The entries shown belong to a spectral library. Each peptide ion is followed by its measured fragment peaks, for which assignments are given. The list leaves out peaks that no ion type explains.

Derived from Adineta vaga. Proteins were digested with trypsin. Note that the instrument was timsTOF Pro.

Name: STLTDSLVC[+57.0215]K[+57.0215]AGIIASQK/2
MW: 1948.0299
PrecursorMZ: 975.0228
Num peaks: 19
304.115 24 int TDS
362.206 31 y3+
433.241 47 y4+
518.248 35 b5+
546.322 51 y5+
587.271 37 b6-H2O+
605.281 14 b6+
659.415 34 y6+
700.351 32 b7-H2O+
716.401 14 y13++
716.427 65 y7+
758.908 14 b14++
787.472 23 y8+
799.425 44 b8-H2O+
966.024 46 prec-H2O++
966.519 100 prec-NH3++
972.581 50 y9+
1132.616 49 y10+
1231.690 35 y11+
Estimated probability: 90%